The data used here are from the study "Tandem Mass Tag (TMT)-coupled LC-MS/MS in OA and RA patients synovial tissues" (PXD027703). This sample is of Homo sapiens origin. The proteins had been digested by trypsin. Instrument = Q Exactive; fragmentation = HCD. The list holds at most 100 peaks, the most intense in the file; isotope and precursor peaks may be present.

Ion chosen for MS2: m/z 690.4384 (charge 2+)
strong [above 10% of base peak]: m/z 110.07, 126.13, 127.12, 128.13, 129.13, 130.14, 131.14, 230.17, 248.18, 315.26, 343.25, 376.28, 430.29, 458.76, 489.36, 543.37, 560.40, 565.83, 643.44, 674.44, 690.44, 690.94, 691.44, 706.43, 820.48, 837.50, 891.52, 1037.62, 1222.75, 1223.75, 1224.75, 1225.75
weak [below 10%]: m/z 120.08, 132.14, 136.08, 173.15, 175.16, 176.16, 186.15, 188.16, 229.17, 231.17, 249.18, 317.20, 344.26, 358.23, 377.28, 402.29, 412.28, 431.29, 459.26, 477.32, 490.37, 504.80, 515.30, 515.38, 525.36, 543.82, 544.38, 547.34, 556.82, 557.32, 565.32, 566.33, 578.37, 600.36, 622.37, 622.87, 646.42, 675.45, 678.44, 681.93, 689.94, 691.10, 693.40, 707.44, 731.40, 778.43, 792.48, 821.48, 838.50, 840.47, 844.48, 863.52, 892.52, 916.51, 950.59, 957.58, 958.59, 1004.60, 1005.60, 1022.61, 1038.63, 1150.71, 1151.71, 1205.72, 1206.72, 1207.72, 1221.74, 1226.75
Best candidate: [TMT6plex]-LSIYNALK[TMT6plex] - 99%
Calculated mass: 1378.8590 Da
Explained intensity: 74%
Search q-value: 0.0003
Protein: Plectin (PLEC, Q15149)
Position in protein: 3175-3182
What each peak is:
  376.28 y_1
  489.36 y_2
  560.40 y_3
  674.44 y_4
  837.50 y_5
  950.59 y_6
  1037.62 y_7
  343.25 b_1
  430.29 b_2
  543.37 b_3
  706.43 b_4
  820.48 b_5
  891.52 b_6
  1004.60 b_7
  412.28 b_2-H2O
  525.36 b_3-H2O
  315.26 a_1
  402.29 a_2
  515.38 a_3
  678.44 a_4
  792.48 a_5
  863.52 a_6
  681.93 precursor-NH3++
  690.44 precursor++
  136.08 Y immonium
  230.17 cleaved tag
  126.13 tag reporter
  127.12 tag reporter
  128.13 tag reporter
  129.13 tag reporter
  130.14 tag reporter
  131.14 tag reporter
  132.14 tag reporter 13C
  231.17 cleaved tag 13C
  344.26 b_1 13C
  377.28 y_1 13C
  431.29 b_2 13C
  490.37 y_2 13C
  690.94 precursor++ 13C
  691.44 precursor++ 13C2
  707.44 b_4 13C
  821.48 b_5 13C
  838.50 y_5 13C
  892.52 b_6 13C
  1005.60 b_7 13C
  1038.63 y_7 13C
Probable second peptide in the scan: [TMT6plex]-QLEMILNK[TMT6plex]PGLK[TMT6plex], charge 3, m/z 691.10; its peaks: b_3 600.36, y_4 643.44, b_4 731.40, b_5 844.48